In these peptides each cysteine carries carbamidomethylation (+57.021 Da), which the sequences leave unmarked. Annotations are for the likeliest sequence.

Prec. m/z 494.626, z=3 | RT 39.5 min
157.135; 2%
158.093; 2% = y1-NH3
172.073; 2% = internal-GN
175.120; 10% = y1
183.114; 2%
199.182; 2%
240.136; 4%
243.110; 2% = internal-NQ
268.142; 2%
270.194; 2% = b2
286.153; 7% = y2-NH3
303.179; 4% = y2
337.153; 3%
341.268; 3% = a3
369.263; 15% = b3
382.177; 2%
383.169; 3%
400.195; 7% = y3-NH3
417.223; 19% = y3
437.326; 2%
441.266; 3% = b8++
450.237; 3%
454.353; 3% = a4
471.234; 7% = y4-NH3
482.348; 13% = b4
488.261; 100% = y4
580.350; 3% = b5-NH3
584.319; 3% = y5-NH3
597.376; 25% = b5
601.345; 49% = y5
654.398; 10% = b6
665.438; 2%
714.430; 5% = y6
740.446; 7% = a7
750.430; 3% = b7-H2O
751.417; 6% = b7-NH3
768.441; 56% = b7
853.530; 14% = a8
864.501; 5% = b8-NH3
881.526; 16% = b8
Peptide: RLVLDGNLLANQR
Confidence: 0.99
Other contenders: none
PTMs: none; Bonds covered: 11 of 12; Order not fixed by the main ion series: R1-L2

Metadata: The sample material stems from Homo sapiens. The enzyme used for digestion was trypsin. Ion dissociation was performed by HCD.